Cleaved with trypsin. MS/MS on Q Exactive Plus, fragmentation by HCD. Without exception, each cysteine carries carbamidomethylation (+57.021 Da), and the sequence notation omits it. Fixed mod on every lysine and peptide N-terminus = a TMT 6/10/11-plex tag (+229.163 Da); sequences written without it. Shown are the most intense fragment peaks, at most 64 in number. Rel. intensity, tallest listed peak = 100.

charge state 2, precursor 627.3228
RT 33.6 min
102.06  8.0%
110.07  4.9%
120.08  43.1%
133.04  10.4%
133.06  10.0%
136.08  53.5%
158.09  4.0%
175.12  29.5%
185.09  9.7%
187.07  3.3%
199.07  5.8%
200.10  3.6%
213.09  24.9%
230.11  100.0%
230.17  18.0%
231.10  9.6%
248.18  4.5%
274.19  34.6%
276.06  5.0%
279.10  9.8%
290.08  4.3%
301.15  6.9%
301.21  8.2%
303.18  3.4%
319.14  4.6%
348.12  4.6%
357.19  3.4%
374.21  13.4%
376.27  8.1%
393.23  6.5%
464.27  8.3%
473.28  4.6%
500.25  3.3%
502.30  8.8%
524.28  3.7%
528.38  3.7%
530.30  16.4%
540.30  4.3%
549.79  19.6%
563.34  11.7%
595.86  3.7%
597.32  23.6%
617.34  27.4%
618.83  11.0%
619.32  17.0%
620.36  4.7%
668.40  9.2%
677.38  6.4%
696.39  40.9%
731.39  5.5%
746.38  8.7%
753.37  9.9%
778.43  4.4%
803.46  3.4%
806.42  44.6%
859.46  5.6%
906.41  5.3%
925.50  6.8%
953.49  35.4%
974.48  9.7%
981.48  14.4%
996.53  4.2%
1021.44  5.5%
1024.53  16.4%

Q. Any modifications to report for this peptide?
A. No, none to report.

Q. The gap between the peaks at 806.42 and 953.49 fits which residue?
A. Subtraction gives 147.07, which matches the residue mass of phenylalanine (F) (147.07).

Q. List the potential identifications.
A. AYVGGEFAPN
Est. probability: 99%

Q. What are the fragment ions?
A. 133.06 = y1 | 230.11 = y2 | 301.15 = y3 | 301.21 = b1 | 464.27 = b2 | 563.34 = b3 | 620.36 = b4 | 677.38 = b5 | 806.42 = b6 | 953.49 = b7 | 1024.53 = b8 | 213.09 = y2-NH3 | 778.43 = a6 | 925.50 = a7 | 996.53 = a8 | 187.07 = GE internal | 102.06 = imm. E | 120.08 = imm. F | 136.08 = imm. Y | 230.17 = tag ion

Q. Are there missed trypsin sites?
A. None were missed.

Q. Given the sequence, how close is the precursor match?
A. The m/z calculates to 627.3218, so the error is +1.6 ppm.